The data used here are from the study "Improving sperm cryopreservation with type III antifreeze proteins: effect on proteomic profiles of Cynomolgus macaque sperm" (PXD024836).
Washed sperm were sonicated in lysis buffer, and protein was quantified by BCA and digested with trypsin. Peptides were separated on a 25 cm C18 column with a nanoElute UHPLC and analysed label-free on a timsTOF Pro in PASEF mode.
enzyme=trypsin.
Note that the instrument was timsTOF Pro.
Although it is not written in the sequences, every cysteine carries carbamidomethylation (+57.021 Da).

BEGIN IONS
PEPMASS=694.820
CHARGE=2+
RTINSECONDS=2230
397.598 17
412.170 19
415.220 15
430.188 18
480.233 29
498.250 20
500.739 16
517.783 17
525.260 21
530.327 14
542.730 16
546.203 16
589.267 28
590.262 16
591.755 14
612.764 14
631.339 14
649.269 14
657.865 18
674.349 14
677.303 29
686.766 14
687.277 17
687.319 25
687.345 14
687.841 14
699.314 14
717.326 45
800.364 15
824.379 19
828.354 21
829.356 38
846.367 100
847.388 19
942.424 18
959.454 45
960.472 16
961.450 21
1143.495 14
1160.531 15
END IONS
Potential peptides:
- IDSNIEQMSSHK - high, 85%
Mods: none
Chemical formula: C56H93N17O22S
Calculated monoisotopic mass: 1387.6402 Da
Explained intensity: 53%
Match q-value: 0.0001
Precursor neutral mass: 1387.625 Da
Order not fixed by the main ion series: I1-D2, S3-N4, M8-K12
Peak annotations:
846.367,y7
959.454,y8
717.326,y6
829.356,y7-NH3
480.233,y8++
589.267,y5
525.260,b5-H2O
828.354,y7-H2O
412.170,b4-H2O
430.188,b4
942.424,y8-NH3
800.364,b7
1160.531,y10
1143.495,y10-NH3
612.764,b11-H2O++
699.314,y6-H2O